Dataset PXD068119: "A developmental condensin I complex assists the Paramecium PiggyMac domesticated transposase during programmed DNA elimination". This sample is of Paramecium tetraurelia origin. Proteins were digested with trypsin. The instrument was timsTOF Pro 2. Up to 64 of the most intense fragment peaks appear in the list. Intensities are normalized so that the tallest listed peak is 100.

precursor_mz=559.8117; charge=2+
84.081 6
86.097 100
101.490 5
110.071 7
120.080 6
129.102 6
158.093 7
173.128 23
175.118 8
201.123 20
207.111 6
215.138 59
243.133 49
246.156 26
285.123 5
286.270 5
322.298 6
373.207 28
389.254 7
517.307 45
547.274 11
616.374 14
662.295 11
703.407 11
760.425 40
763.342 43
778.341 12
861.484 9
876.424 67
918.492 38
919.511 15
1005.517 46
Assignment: LSGTGSVGATIR
Estimated confidence: 99%
Other candidates: none
PTMs: none; Formula: C46H83N15O17; Intensity explained: 58%; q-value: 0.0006; Observed mass: 1117.609 Da
Fragment annotation:
- immonium L/I, 86.10
- y1-NH3, 158.09
- a2, 173.13
- y1, 175.12
- b2, 201.12
- int TI, 215.14
- y3, 389.25
- y5, 517.31
- y6, 616.37
- y7, 703.41
- y8, 760.43
- y9, 861.48
- y10, 918.49
- y11, 1005.52